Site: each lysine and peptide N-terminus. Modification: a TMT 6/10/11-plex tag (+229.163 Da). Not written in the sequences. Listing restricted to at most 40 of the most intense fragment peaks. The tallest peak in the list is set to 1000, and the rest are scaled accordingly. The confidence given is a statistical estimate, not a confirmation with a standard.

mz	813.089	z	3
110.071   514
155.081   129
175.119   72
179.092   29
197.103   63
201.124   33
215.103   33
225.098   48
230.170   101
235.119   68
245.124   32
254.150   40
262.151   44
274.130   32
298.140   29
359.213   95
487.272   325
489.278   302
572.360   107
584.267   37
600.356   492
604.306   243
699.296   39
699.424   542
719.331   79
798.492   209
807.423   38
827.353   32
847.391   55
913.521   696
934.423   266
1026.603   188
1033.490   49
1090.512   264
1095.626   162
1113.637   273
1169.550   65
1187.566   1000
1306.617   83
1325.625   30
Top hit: EQIVVDLSHPGVSQDDQVSR 0.99
Modifications: only the fixed ones
Chemical formula: C100[13C]4H170N29[15N]O37
Calculated monoisotopic mass: 2436.2448 Da
Share of listed intensity explained: 97%
Stretches of unproven order: Q17-V18
Peak annotations:
imm H 110.071
int PG 155.081
y1 175.119
int SH-CO 197.103
int LS 201.124
int VD 215.103
int SH 225.098
intact tag 230.170
int HP 235.119
y2-NH3 245.124
int PGV 254.150
y2 262.151
b1 359.213
b2 487.272
y4 489.278
a3 572.360
int PGVSQD 584.267
b3 600.356
y5 604.306
b4 699.424
y6 719.331
b5 798.492
y7 847.391
b6 913.521
y8 934.423
b7 1026.603
y9 1033.490
y10 1090.512
b8-H2O 1095.626
b8 1113.637
y11-H2O 1169.550
y11 1187.566
y12-H2O 1306.617

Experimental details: The sample analysed here came from Canis lupus familiaris. The sample: strain: MDCK-II. Proteins were digested with trypsin. These spectra were measured on Orbitrap Fusion Lumos.